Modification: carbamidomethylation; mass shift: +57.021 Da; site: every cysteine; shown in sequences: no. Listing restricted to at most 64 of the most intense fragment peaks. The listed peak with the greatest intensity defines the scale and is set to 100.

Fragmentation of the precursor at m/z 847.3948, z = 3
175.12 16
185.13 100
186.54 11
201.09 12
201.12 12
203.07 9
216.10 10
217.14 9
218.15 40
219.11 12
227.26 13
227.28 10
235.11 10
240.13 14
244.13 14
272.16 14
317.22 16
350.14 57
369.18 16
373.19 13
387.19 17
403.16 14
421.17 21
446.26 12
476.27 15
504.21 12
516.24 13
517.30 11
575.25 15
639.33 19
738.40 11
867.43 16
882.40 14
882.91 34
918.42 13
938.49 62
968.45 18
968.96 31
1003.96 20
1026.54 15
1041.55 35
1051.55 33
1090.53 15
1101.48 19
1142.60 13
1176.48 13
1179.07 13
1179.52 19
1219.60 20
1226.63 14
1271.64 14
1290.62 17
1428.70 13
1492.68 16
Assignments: 218.15 [y2 +AK], 317.22 [y3 +V], 446.26 [y4 +E], 517.30 [y5 +A], 1090.53 [y10], 1290.62 [y12 +AE], 1492.68 [y14 +MA], 882.40 [y17(2+) +AAE], 968.45 [y19(2+) +TA], 1003.96 [y20(2+) +A], 185.13 [b2 +AL], 272.16 [b3 +S], 387.19 [b4 +D], 1179.52 [b12], 201.12 [y2-NH3], 1026.54 [y10-CH4SO], 1428.70 [y14-CH4SO], 369.18 [b4-H2O], 516.24 [b5-H2O], 244.13 [int ATA], 350.14 [int SDF], 403.16 [int AAEM], 421.17 [int SDFA], 968.96 [y19(2+)+i]
Rank 1: ALSDFATAAAEMAAEHM(ox)AAFAEVAK
Chance of being right: 99%
Modified residues: oxidation on M17
Formula: C110H170N28O37S2
Monoisotopic mass: 2539.1723 Da
Error: -3.8 ppm
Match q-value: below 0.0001
Protein: Phasin (Pden_0959, A1B0M6)
Position in protein: 81-105
Order not shown by the fragments: A1-L2, T7-A8, A9-E11, A14-E15, H16-F20, A24-K25

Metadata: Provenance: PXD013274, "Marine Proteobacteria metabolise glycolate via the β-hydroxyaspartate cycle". Species of origin: Paracoccus denitrificans PD1222. Conditions of this sample: strain: PD1222; material: cells; time: mid-exponential phase; extract: SDS lysate, tryptic peptides (SP3). The peptides result from digestion with trypsin. Note that the instrument was Q Exactive.